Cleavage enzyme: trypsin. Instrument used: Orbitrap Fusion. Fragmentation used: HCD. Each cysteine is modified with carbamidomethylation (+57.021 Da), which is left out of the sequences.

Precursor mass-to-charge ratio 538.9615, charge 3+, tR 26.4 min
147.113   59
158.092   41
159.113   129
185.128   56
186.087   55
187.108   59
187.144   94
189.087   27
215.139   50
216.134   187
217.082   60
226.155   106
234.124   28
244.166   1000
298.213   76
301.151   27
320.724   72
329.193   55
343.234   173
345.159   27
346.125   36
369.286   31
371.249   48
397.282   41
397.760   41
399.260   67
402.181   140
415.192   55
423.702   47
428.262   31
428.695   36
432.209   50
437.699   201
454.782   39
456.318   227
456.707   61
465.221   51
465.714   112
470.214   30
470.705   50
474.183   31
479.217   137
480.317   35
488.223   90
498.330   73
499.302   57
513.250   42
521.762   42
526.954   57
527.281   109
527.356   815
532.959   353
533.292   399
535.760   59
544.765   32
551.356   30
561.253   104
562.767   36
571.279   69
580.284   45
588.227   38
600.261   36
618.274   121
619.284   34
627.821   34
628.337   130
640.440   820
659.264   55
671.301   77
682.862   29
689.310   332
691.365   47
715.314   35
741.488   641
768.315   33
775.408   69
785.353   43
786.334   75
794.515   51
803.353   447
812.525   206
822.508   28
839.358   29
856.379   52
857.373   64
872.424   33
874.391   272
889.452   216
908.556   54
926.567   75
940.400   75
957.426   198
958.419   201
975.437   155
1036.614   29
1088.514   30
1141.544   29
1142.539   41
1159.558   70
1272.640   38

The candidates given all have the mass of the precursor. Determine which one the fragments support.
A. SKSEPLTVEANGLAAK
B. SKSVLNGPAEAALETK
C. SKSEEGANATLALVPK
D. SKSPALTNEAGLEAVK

It is C, SKSEEGANATLALVPK.

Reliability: firm
Ions assigned: y1 147.113; AN-CO internal 158.092; LA internal 185.128; AN internal 186.087; TL-CO internal 187.144; SE-CO internal 189.087; TL internal 215.139; b2 216.134; SE internal 217.082; y2-H2O 226.155; y2 244.166; LAL internal 298.213; y6++ 320.724; y3 343.234; b7++ 345.159; SEE internal 346.125; y7++ 371.249; LALV internal 397.282; y8-H2O++ 397.760; TLAL internal 399.260; b8++ 402.181; b9-H2O++ 428.695; b4 432.209; b9++ 437.699; y9-H2O++ 454.782; y4 456.318; b10-H2O++ 479.217; b10++ 488.223; y10++ 499.302; y5 527.356; p-H2O+++ 532.959; p-NH3+++ 533.292; b11-H2O++ 535.760; b11++ 544.765; b5 561.253; b12-H2O++ 571.279; b12++ 580.284; b6-H2O 600.261; b6 618.274; b13-H2O++ 627.821; y6 640.440; b7-H2O 671.301; b7 689.310; y14-H2O++ 691.365; y7 741.488; b8-NH3 786.334; y8-H2O 794.515; b8 803.353; y8 812.525; b9-H2O 856.379; b9 874.391; y9-H2O 908.556; y9 926.567; b10-H2O 957.426; b10-NH3 958.419; b10 975.437; y11-H2O 1036.614; b11 1088.514; b12-H2O 1141.544; b12-NH3 1142.539; b12 1159.558; b13 1272.640